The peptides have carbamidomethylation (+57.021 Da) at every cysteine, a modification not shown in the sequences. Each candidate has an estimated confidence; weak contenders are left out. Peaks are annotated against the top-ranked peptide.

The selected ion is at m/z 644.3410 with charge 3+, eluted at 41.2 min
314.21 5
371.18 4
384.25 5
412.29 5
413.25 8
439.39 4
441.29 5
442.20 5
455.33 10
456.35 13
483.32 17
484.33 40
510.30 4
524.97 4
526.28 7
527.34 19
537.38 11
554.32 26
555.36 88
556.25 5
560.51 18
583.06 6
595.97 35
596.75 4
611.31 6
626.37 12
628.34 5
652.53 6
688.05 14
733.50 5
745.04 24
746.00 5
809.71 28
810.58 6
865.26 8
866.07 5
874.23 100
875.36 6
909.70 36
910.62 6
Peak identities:
- y8, 733.50
- y11++, 524.97
- y12++, 560.51
- y13++, 595.97
- y14++, 652.53
- y15++, 688.05
- y16++, 745.04
- y17++, 809.71
- y18++, 874.23
- y19++, 909.70
- b3, 314.21
- b6, 628.34
- y5-H2O, 456.35
- b6-NH3, 611.31
ID: IAEENAIAADSITGTGKGGR
Certainty: low
Competing matches: IAEENALAADSITGTGKGGR, low
The I/L forms fit the peaks equally well.
Neutral mass: 1930.001 Da

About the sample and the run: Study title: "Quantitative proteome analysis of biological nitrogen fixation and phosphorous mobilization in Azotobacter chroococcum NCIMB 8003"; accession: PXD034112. The peptides result from digestion with trypsin. Spectra were acquired by CID fragmentation; the instrument was Orbitrap Fusion. The fragment scans are low resolution (about ±0.5 m/z).